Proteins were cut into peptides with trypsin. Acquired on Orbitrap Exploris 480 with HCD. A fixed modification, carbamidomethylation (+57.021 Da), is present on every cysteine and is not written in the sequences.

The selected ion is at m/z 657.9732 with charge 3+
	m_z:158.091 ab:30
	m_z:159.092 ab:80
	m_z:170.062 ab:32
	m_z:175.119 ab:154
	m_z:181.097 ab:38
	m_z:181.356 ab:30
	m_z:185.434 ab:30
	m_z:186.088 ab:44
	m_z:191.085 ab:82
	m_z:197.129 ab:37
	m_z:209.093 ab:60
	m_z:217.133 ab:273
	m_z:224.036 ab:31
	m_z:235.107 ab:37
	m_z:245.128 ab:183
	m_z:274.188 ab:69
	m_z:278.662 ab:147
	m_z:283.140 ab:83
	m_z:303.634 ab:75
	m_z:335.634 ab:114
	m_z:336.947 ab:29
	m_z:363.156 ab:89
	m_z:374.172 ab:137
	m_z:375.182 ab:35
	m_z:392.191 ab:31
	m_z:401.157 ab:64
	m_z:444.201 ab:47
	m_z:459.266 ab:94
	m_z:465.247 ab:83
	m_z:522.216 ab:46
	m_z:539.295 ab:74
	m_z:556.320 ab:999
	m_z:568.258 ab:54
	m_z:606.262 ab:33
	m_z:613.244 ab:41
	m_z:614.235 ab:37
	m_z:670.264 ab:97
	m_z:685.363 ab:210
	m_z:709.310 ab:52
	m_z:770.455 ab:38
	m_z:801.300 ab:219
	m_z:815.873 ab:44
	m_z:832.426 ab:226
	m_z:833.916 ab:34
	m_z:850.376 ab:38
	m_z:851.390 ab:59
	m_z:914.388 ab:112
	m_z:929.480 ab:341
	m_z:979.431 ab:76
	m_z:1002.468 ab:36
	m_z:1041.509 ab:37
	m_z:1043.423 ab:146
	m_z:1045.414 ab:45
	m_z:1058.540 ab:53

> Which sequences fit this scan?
{"M[+15.9949]AEQHGMIEPFEPGQVR": "secure"}

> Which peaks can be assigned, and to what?
158.091,y1-NH3
175.119,y1
186.088,int. GQ
191.085,a2
217.133,int. PF-CO
245.128,int. PF
274.188,y2
278.662,y5++
283.140,int. PGQ
335.634,b6++
374.172,int. MIE
401.157,b7++
459.266,y4
465.247,y8++
522.216,b9++
539.295,y5-NH3
556.320,y5
606.262,b6-CH4SO
613.244,b5
670.264,b6
685.363,y6
801.300,b7
832.426,y7
914.388,b8
929.480,y8
979.431,b9-CH4SO
1041.509,y9-NH3
1043.423,b9
1058.540,y9